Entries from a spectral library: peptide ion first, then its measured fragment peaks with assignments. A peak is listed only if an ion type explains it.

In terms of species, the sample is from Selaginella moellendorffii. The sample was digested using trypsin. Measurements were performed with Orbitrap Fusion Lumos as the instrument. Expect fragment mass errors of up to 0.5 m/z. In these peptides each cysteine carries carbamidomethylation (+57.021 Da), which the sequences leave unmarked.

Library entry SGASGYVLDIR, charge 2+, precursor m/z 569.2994
[560.66:100.0] precursor-18^2, [516.37:26.2] y4,
[615.46:21.8] y5, [835.76:20.5] y7,
[922.72:18.2] y8, [778.73:15.3] y6,
[523.45:12.8] b6, [850.55:12.1] b9,
[505.36:11.9] b6-18, [836.90:8.9] y7 13C,
[622.49:8.7] b7, [735.64:6.5] b8
Assignment confidence: 0.99